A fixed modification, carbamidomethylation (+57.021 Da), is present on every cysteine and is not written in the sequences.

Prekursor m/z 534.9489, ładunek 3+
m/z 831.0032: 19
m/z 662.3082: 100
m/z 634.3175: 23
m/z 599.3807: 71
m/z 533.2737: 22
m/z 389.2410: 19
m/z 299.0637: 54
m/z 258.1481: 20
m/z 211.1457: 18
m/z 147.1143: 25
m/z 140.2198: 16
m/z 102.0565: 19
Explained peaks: b6 662.3082, y5 599.3807, y1 147.1143, a6 634.3175, b5 533.2737, y2-H2O 258.1481, E immonium 102.0565, y3 389.2410, int. PL 211.1457
Peptide candidates:
1. SRSTTELNDPLIEK (confidence 90%)
Calculated mass: 1601.8261 Da
Error: -0.7 ppm
Explained intensity: 78%
Bonds covered: 5 of 13
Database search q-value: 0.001
Protein match: LIM domain only 7 (Lmo7, A0AAQ4VMW3)
Location: 1458-1471
Taxon: Mus musculus
Order not fixed by the main ion series: S1-T5, L7-D9, P10-L11, I12-E13

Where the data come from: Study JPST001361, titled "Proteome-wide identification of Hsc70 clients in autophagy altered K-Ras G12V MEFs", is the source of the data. The material is from Mus musculus. Hsc70 co-immunoprecipitation from MEF lysates, followed by nano-LC-MS/MS on a Q Exactive. Conditions of this sample: strain: mouse embryonic fibroblasts, K-Ras G12V; material: cells; extract: Hsc70 co-immunoprecipitation. Proteins were proteolysed with trypsin. Measured on Q Exactive.